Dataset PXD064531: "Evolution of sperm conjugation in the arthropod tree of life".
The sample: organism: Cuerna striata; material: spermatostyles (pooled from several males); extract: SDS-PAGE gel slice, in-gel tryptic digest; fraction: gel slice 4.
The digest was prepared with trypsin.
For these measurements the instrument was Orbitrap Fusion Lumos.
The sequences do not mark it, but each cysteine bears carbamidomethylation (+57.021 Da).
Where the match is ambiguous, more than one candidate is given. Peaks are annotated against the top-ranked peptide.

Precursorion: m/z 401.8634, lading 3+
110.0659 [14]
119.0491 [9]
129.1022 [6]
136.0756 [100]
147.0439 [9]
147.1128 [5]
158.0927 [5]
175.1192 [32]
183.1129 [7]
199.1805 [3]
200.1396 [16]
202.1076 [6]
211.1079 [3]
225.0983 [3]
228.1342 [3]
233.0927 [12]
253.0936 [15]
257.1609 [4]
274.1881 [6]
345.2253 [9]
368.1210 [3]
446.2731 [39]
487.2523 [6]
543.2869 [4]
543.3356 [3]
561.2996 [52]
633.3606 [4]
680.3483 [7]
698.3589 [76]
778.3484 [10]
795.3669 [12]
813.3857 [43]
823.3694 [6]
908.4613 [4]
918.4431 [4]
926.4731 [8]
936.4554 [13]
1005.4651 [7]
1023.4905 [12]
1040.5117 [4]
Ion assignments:
ion	m/z
y1+ +R	175.1192
y2+ +V	274.1881
y3+ +A	345.2253
y4+ +T	446.2731
y5+ +D	561.2996
y6+ +H	698.3589
y7+ +D	813.3857
y8+ +L	926.4731
y9+ +N	1040.5117
y1-NH3+	158.0927
y2-NH3+	257.1609
y5-H2O+	543.2869
y6-H2O+	680.3483
y8-H2O+	908.4613
y9-NH3+	1023.4905
NL-CO internal	200.1396
DH-CO internal	225.0983
NL internal	228.1342
DH internal	253.0936
DHD internal	368.1210
immonium Y	136.0756
Candidate sequences:
  YNLDHDTAVR 99%
Modified residues: none; Precursor mass error: +0.3 ppm; Share of listed intensity explained: 76%; Bonds covered: 9 of 9; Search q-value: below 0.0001; Observed mass: 1202.568 Da